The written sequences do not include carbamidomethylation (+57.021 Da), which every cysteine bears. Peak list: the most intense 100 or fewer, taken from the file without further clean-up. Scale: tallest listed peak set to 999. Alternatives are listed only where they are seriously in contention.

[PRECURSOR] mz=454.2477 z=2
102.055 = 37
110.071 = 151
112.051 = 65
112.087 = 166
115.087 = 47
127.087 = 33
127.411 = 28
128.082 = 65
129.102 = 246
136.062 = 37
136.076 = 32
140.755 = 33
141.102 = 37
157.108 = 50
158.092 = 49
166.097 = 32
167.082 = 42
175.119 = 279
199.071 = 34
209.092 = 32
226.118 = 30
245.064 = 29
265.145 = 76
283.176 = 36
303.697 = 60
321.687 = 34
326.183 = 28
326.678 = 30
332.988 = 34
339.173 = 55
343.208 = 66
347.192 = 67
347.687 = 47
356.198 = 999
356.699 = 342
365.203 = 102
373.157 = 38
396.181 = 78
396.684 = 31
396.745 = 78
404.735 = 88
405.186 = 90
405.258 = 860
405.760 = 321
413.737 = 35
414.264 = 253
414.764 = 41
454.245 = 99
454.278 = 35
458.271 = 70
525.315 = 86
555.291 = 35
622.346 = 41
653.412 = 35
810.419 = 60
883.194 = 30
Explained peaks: 175.119 is y1 +R, 343.208 is y3 +PA, 157.108 is y1-18, 158.092 is y1-17, 326.183 is y3-17, 525.315 is y5-98, 653.412 is y6-98, 405.258 is parent-98(2+), 454.245 is parent(2+), 112.087 is imm. R-17, 405.760 is parent-98(2+) isotope
Best match: RKS[Phospho]LPAR (99%)
Chemical formula: C35H67N14O12P
Matched intensity: 34%
Bond coverage: 2 of 6
Residues whose order the peaks leave open: R1-L4, P5-A6

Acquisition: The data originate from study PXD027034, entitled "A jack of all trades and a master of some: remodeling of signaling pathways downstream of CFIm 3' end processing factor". The origin of the sample is Homo sapiens. The instrument used was Q Exactive HF.